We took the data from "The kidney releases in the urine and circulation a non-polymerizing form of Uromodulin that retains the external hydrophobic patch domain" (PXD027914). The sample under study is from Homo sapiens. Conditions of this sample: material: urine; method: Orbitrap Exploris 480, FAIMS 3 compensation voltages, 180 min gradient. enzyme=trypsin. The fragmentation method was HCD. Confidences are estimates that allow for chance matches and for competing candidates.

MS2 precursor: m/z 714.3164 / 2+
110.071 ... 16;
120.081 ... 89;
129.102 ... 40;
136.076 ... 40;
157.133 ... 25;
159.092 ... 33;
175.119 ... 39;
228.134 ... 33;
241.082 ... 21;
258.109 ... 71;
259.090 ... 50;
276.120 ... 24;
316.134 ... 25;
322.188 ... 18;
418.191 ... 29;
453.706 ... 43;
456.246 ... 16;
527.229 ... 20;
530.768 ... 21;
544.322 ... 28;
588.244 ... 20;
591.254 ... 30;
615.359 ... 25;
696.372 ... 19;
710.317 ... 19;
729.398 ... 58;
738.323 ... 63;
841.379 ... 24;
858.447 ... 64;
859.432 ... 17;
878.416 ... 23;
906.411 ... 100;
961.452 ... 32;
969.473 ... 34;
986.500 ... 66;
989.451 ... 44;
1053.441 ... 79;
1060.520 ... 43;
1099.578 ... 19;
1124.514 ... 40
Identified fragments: [(276.120, "y(2)"), (591.254, "b(5)"), (738.323, "b(6)"), (418.191, "b(7)(2+)"), (906.411, "b(8)"), (453.706, "b(8)(2+)"), (1053.441, "b(9)"), (527.229, "b(9)(2+)"), (258.109, "y(2)-18"), (259.090, "y(2)-17"), (989.451, "b(9)-64"), (878.416, "a(8)"), (316.134, "internal PAM[+15.9949]"), (120.081, "immonium F")]
Candidate: DGFRDFPAM[+15.9949]VQE
Estimated confidence: almost certain
Chemical formula: C62H90N16O21S
Share of listed intensity explained: 46%
Bond coverage: 6 of 11
Taxon: Homo sapiens